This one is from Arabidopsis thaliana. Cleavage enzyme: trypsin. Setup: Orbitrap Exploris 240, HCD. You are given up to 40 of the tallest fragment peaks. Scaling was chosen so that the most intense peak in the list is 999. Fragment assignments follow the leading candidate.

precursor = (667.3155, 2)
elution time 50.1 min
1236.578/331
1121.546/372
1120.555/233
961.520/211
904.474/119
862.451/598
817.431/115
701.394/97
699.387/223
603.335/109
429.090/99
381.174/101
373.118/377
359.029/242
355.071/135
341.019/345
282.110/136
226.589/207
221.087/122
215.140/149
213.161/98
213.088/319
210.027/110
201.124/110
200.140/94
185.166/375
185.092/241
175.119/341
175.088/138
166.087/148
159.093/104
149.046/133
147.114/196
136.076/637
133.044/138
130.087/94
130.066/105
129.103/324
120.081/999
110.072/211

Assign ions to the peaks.
y1 +R	175.12
y5	699.39
y6 +Y	862.45
y7 +V	961.52
y8 +C[Carbamidomethyl]	1121.55
y9 +D	1236.58
b2 +PD	213.09
b3 +C[Carbamidomethyl]	373.12
a2	185.09
F immonium	120.08
C(cam) immonium	133.04
Y immonium	136.08

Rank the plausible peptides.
{"PDC[Carbamidomethyl]VYTFYLR": "99%"}

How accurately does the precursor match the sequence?
Theory gives m/z 667.3159; the error is then -0.6 ppm.

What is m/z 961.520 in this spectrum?
Identity of m/z 961.520: y7 - the last 7 residues (VYTFYLR), charge 1+.